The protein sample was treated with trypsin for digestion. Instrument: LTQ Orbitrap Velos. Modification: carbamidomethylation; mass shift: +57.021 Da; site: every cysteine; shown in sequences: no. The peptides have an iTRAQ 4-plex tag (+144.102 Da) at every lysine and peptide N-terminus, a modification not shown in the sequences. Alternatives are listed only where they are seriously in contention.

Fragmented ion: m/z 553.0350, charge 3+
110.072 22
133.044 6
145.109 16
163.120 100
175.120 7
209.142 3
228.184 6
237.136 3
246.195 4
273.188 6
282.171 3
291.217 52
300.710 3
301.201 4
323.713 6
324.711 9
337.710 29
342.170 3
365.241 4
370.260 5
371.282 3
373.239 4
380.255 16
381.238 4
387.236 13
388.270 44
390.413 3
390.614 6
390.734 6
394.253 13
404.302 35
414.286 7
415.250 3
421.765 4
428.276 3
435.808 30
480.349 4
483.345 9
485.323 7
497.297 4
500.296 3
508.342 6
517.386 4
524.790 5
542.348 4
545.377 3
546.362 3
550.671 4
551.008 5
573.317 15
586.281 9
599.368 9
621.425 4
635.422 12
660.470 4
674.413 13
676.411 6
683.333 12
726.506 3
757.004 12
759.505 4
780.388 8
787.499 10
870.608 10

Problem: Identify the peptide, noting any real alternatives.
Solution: KEQIPLKPK
Posterior probability: 98%

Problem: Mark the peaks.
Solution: 291.217 [y_1]; 337.710 [b_3++]; 370.260 [y_2-H2O]; 388.270 [y_2]; 394.253 [b_4++]; 435.808 [y_5++]; 483.345 [internal PLK]; 635.422 [b_7++]; 660.470 [y_3]; 674.413 [b_3]; 759.505 [a_4]; 787.499 [b_4]; 870.608 [y_5]

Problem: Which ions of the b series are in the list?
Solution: b3, b4 and b7.